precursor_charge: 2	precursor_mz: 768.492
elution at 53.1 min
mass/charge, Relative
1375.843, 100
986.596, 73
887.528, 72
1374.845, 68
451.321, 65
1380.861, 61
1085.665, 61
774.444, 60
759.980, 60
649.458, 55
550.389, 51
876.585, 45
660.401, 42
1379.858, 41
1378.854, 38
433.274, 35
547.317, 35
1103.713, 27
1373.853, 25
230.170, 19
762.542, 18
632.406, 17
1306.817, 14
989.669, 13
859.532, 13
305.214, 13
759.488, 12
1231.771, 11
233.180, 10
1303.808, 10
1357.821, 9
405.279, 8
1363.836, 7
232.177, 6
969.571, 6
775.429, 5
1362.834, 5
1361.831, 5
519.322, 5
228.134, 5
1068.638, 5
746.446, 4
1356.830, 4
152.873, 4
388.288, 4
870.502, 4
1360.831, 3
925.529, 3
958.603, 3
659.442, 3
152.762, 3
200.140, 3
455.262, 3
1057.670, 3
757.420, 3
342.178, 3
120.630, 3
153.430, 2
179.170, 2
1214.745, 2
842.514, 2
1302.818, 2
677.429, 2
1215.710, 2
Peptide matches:
* (tmtpro)-QNINIVVK(tmtpro) (near certain)
PTMs: a TMTpro tag on the N-terminus and a TMTpro tag on K8
Chemical formula: C57[13C]14H124N14[15N]4O18
Calculated mass: 1534.9692 Da
Bond coverage: 7 of 7
Source protein: Intermembrane lipid transfer protein VPS13C (Vps13c, Q8BX70)
Taxon: Mus musculus
Neutral mass: 1534.969 Da
Peak labels:
* 200.140 = NI-28 internal
* 228.134 = NI internal
* 305.214 = whole tag
* 342.178 = NIN internal
* 405.279 = a1
* 433.274 = b1
* 451.321 = y1
* 455.262 = NINI internal
* 519.322 = a2
* 547.317 = b2
* 550.389 = y2
* 632.406 = a3
* 649.458 = y3
* 660.401 = b3
* 746.446 = a4
* 757.420 = b4-17
* 759.488 = precursor-18(2+)
* 759.980 = precursor-17(2+)
* 762.542 = y4
* 774.444 = b4
* 859.532 = a5
* 870.502 = b5-17
* 876.585 = y5
* 887.528 = b5
* 958.603 = a6
* 969.571 = b6-17
* 986.596 = b6
* 989.669 = y6
* 1057.670 = a7
* 1068.638 = b7-17
* 1085.665 = b7
* 1103.713 = y7

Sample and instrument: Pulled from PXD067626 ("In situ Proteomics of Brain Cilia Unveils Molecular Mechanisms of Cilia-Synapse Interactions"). Species sampled: Mus musculus. Conditions of this sample: extract: streptavidin-enriched biotinylated proteins; fraction: fraction 9. The digest was prepared with trypsin. Fragmentation used: HCD.